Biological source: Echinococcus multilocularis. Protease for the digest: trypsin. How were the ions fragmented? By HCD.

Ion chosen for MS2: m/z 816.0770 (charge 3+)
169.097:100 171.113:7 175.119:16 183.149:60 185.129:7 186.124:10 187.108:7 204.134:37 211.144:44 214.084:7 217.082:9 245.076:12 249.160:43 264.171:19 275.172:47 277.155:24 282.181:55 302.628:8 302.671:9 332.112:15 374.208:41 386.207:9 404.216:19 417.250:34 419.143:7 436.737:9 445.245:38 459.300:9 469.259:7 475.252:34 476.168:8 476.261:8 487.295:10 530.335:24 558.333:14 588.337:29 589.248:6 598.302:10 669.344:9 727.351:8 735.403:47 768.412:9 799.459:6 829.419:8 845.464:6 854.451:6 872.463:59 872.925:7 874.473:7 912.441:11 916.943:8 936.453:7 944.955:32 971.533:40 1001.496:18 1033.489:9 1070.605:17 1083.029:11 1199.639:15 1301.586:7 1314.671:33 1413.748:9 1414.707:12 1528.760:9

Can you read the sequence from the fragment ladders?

The precursor is at m/z 816.0770, its charge is 3+, and its neutral mass is 2445.209 Da.

y-ion ladder, read starting at the C-terminus, from H2O plus a proton (19.018):
y2 204.134: +185.116 = a gap consistent with G + K
y3 275.172: +71.038 = A
y4 404.216: +129.044 = E
y5 475.252: +71.036 = A
y6 588.337: +113.085 = L/I
y7 735.403: +147.066 = F
y8 872.463: +137.060 = H
y9 971.533: +99.070 = V
y10 1070.605: +99.072 = V
y11 1199.639: +129.034 = E
y12 1314.671: +115.032 = D
y13 1413.748: +99.077 = V
y14 1528.760: +115.012 = D
Gap from the last y ion to MH+: 917.46 = a stretch that the mass alone does not identify

b ions: N-terminus first, starting mass one proton (1.007):
b2 169.097: +168.090 = a gap consistent with A + P
b3 282.181: +113.084 = L/I
b4 445.245: +163.064 = Y
b5 558.333: +113.088 = L/I
b? 1033.489: +475.156 = a stretch that the mass alone does not identify

Between the cleavages of b 558.333 and y 1528.760, by the precursor mass: 360.13 = a stretch that the mass alone does not identify

Sequence with mass gaps: [gap 168.090]LYL[gap 360.13]DVDEVVHFLAEA[gap 185.116]. Mass does not tell L from I, so L stands for either.

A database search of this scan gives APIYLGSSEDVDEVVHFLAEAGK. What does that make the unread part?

168.090 Da is AP, whose residues add up to 168.090.
360.13 Da is GSSE, whose residues add up to 360.128.
185.116 Da is GK, whose residues add up to 185.116.
Whole peptide: calculated 2445.206 Da, measured 2445.209.

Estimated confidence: 0.99
Labelled peaks:
169.097: b2
171.113: int(LG)
183.149: int(PI-CO)
185.129: int(LA)
186.124: y2-H2O
187.108: y2-NH3
204.134: y2
211.144: int(PI)
217.082: int(SE)
245.076: int(ED)
249.160: int(IY-CO)
264.171: b3-H2O
275.172: y3
277.155: int(IY)
282.181: b3
332.112: int(SED)
374.208: int(PIY)
386.207: y4-H2O
404.216: y4
417.250: a4
419.143: int(SSED)
436.737: y8^2
445.245: b4
469.259: int(HFLA)
475.252: y5
487.295: int(PIYL)
530.335: a5
558.333: b5
588.337: y6
735.403: y7
829.419: y15^2
854.451: y8-H2O
872.463: y8
872.925: y16^2
944.955: y18^2
971.533: y9
1001.496: y19^2
1033.489: b10
1070.605: y10
1083.029: y20^2
1199.639: y11
1314.671: y12
1413.748: y13
1528.760: y14